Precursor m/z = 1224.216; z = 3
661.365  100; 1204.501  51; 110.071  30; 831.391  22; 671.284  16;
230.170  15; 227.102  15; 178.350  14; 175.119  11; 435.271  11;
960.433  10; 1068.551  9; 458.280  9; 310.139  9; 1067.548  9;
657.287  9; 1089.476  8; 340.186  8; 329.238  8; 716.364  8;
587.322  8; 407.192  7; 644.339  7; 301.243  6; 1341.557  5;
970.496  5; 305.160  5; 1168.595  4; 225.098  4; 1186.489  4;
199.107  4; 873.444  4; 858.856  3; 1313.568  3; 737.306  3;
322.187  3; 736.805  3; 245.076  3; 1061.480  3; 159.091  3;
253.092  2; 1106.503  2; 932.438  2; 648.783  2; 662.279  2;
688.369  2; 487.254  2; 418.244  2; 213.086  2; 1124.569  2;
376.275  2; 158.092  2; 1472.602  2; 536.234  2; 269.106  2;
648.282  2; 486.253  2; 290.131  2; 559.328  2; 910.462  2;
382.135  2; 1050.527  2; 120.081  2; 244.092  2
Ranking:
* [+229.1629]-VEEEDEEDHMWGQDSTLQDTPPPDPEIFR | 0.99
Modified residues: a TMT 6/10/11-plex tag on the N-terminus | Formula: C155[13C]4H233N38[15N]O59S | Calculated monoisotopic mass: 3669.6256 Da | Bonds covered: 18 of 28 | Observed mass: 3669.626 Da
Assigned peaks: 110.071 imm H, 120.081 imm F, 158.092 y1-17, 159.091 imm W, 175.119 y1, 199.107 TP internal, 213.086 PD internal, 225.098 DH-28 internal, 227.102 PE internal, 230.170 intact tag, 244.092 QD internal, 245.076 ED internal, 253.092 DH internal, 269.106 HM internal, 301.243 a1, 305.160 y2-17, 310.139 PPD internal, 322.187 y2, 329.238 b1, 340.186 PEI internal, 382.135 EDH internal, 407.192 PPPD internal, 418.244 y3-17, 435.271 y3, 458.280 b2, 487.254 PEIF internal, 536.234 PPDPE internal, 559.328 a3, 587.322 b3, 644.339 y5-17, 661.365 y5, 662.279 b9-18^2, 671.284 b9^2, 688.369 a4, 716.364 b4, 736.805 b10^2, 737.306 b10^2 iso1, 831.391 b5, 873.444 y7, 932.438 a6, 960.433 b6, 970.496 y8, 1050.527 y9-17, 1061.480 a7, 1067.548 y9, 1068.551 y9 iso1, 1089.476 b7, 1168.595 y10, 1186.489 b8-18, 1204.501 b8, 1313.568 a9, 1341.557 b9, 1472.602 b10

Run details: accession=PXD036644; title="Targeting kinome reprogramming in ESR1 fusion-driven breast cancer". Organisms in this study: Homo sapiens and Mus musculus. The sample: material: patient-derived xenograft tumor; clinical group: ER-positive breast cancer; fraction: 04. Enzymatic digestion was performed using trypsin. Acquisition: HCD on LTQ Orbitrap.